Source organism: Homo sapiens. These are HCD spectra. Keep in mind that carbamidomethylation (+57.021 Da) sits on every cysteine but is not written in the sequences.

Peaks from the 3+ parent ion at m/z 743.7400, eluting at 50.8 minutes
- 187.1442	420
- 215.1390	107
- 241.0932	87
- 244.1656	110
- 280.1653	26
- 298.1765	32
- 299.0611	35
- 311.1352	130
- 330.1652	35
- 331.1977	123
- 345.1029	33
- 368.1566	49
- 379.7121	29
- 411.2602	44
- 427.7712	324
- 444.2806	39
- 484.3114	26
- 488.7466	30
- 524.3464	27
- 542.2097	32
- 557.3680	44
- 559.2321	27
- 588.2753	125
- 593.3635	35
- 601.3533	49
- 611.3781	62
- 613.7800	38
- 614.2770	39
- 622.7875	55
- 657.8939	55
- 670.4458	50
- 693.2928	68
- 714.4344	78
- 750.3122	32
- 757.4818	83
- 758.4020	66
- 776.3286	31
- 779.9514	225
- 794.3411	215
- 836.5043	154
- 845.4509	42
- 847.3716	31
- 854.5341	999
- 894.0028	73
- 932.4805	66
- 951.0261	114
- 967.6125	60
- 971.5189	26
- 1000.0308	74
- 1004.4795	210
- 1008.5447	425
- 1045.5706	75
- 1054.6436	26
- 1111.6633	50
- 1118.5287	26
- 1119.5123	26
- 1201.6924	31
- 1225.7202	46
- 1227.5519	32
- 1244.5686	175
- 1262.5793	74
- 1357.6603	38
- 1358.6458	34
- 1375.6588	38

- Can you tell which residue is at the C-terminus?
  Lysine (K)

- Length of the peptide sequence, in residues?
  Its length is 22 residues.

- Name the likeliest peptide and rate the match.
  [-17.0265]-QAQGSTHTPINGSLPSLLLSPK
Estimated probability: 0.90

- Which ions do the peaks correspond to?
  y2+ = 244.17 | internal-SLP-H2O = 280.17 | internal-SLP = 298.18 | b3+ = 311.14 | y3+ = 331.20 | b4+ = 368.16 | internal-LPSL = 411.26 | y8++ = 427.77 | y4+ = 444.28 | y9++ = 484.31 | internal-PSLLL = 524.35 | y5+ = 557.37 | b12++ = 588.28 | internal-PSLLLS = 611.38 | b13-H2O++ = 622.79 | y6+ = 670.45 | b7+ = 693.29 | y7+ = 757.48 | b8-H2O+ = 776.33 | b8+ = 794.34 | y8+ = 854.53 | y19-H2O++ = 951.03 | y9+ = 967.61 | b10+ = 1004.48 | y10+ = 1054.64 | y11+ = 1111.66 | b11+ = 1118.53 | y12+ = 1225.72 | b13-H2O+ = 1244.57 | b13+ = 1262.58 | b14-H2O+ = 1357.66 | b14-NH3+ = 1358.65 | b14+ = 1375.66

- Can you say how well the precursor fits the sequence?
  The calculated m/z equals 743.7340; accordingly, the error equals +8.1 ppm.

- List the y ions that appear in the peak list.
  y2, y3, y4, y5, y6, y7, y8, y9, y10, y11 and y12.